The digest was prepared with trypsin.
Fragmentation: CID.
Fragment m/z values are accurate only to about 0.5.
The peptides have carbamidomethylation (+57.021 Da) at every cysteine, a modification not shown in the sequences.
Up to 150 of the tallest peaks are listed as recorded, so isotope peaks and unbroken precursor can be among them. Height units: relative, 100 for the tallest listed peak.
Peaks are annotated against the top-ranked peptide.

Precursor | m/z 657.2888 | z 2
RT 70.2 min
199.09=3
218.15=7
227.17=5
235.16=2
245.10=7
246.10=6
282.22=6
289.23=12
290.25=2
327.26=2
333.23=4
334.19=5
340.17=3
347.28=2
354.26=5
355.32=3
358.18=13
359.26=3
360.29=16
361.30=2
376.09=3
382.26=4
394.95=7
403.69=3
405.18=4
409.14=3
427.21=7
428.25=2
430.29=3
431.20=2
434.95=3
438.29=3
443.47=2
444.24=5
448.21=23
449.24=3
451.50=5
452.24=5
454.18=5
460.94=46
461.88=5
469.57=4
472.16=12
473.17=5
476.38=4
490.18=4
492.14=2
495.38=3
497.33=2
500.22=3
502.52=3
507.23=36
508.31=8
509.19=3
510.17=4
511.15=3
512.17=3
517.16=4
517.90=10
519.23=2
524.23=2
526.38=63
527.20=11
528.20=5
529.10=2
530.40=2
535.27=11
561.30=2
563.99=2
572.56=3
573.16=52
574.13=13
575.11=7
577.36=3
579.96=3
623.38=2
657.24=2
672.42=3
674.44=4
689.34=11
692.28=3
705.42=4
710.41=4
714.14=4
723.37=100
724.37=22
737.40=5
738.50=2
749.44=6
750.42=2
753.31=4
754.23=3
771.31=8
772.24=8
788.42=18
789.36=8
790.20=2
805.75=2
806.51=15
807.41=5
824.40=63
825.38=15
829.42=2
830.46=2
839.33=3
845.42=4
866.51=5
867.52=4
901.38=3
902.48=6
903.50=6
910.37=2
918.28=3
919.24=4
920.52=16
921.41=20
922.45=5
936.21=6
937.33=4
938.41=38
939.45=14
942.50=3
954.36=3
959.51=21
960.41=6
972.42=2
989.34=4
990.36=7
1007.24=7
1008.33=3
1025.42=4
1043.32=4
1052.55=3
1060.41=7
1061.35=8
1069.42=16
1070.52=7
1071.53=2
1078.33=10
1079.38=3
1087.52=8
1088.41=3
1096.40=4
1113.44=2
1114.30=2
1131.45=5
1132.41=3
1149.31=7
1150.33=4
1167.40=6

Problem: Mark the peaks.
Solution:
* 723.37 = y7
* 526.38 = y10-H2O++
* 824.40 = y8
* 573.16 = b5-H2O
* 460.94 = y9-H2O++
* 938.41 = y9
* 507.23 = y5
* 724.37 = y7 isotope
* 921.41 = y9-NH3
* 920.52 = y9-H2O
* 1069.42 = y10
* 360.29 = y4
* 825.38 = y8 isotope
* 939.45 = y9 isotope
* 358.18 = b3-H2O
* 472.16 = b4-H2O
* 289.23 = y3
* 535.27 = y10++
* 1078.33 = b10-H2O
* 508.31 = y5 isotope
* 245.10 = b2
* 218.15 = y2
* 1070.52 = y10 isotope
* 1167.40 = b11
* 922.45 = y9-NH3 isotope
* 490.18 = b4
* 1025.42 = b9
* 1096.40 = b10
* 954.36 = b8
* 359.26 = b3-H2O isotope
* 692.28 = b6
* 376.09 = b3
* 361.30 = y4 isotope

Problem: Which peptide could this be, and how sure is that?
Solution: EDMNTTDFAAAK 99%

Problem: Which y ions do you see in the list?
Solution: y2, y3, y4, y5, y7, y8, y9 and y10.

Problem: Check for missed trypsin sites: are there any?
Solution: None present.

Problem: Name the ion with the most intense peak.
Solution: The signal at m/z 723.37 is annotated y7: the last 7 residues (TDFAAAK), charge 1+.

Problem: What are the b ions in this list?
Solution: b2, b3, b4, b6, b8, b9, b10 and b11.